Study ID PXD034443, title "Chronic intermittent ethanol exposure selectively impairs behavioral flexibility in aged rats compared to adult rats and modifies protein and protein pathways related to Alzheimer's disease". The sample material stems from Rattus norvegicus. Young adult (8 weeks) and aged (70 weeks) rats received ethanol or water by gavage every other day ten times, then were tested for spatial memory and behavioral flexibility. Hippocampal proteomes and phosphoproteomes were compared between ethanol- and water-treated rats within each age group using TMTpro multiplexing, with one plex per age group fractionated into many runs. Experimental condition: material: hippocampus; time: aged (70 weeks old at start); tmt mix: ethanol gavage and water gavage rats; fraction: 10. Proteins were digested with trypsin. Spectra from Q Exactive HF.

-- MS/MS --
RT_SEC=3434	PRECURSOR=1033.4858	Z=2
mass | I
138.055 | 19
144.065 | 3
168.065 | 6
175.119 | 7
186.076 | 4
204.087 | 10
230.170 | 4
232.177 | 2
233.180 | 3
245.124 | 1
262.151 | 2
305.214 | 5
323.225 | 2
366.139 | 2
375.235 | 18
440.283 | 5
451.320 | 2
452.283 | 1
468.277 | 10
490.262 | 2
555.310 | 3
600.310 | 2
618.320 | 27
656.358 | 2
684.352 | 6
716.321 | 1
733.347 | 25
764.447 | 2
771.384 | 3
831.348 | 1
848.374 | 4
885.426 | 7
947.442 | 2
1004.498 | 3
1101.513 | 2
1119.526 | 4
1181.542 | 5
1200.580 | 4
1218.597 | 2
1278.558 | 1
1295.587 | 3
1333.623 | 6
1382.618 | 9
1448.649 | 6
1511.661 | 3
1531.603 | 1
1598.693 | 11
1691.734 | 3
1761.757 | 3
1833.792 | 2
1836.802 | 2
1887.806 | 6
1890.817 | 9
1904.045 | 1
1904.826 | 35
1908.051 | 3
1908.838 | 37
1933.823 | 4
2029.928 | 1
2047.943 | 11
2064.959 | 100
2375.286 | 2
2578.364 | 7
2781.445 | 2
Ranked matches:
#1 [TMTpro]-YSESNFSVDDQDLSR 0.99
Modified residues: a TMTpro tag on the N-terminus; Monoisotopic mass: 2064.9561 Da; Matched intensity: 40%; Backbone bonds with an ion: 13 of 14; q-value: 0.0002; Observed mass: 2064.957 Da
Peak labels:
y(1): 175.119
y(2): 262.151
y(3): 375.235
y(4): 490.262
y(5): 618.320
y(6): 733.347
y(7): 848.374
y(8): 947.442
y(10): 1181.542
y(11): 1295.587
y(12): 1382.618
y(13): 1511.661
y(14): 1598.693
b(1): 468.277
b(2): 555.310
b(3): 684.352
b(4): 771.384
b(5): 885.426
b(7): 1119.526
b(8): 1218.597
b(9): 1333.623
b(10): 1448.649
b(12): 1691.734
y(2)-NH3: 245.124
y(5)-H2O: 600.310
y(6)-NH3: 716.321
y(7)-NH3: 831.348
y(11)-NH3: 1278.558
b(7)-H2O: 1101.513
b(8)-H2O: 1200.580
a(1): 440.283
a(3): 656.358
whole tag: 305.214